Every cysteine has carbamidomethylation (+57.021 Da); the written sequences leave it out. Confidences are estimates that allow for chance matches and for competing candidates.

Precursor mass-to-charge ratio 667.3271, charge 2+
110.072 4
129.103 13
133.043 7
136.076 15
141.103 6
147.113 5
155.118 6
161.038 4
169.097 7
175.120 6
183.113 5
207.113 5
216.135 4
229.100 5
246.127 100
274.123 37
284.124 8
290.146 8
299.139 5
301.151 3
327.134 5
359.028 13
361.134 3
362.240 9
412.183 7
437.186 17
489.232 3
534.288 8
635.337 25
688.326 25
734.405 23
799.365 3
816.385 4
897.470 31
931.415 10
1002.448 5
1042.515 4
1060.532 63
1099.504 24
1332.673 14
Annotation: [(129.103, "y1-H2O"), (133.043, "a1"), (136.076, "imm. Y"), (147.113, "y1"), (216.135, "internal-SK"), (246.127, "a2"), (274.123, "b2"), (299.139, "internal-YY-CO"), (327.134, "internal-YY"), (361.134, "internal-TGDS"), (362.240, "y3"), (437.186, "b3"), (534.288, "y5"), (635.337, "y6"), (734.405, "y7"), (897.470, "y8"), (1042.515, "y9-H2O"), (1060.532, "y9")]
ID: CIYYVTGDSKK - high, 99%
Modified residues: only the fixed ones; Formula: C59H92N14O19S; Calculated monoisotopic mass: 1332.6384 Da; Precursor error: +0.9 ppm; Intensity explained: 68%; Backbone bonds with an ion: 7 of 10; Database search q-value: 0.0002; Protein's organism: Trypanosoma brucei; Order not shown by the fragments: C1-I2, G7-D8, S9-K10

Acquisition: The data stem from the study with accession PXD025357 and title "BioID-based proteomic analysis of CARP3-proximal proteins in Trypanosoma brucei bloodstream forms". Organism(s): Trypanosoma brucei. Experimental condition: material: cells; time: bloodstream form. Cleavage enzyme: trypsin. Recorded on Q Exactive. Processing: isotope clusters collapsed and converted to charge 1; other peaks left as measured.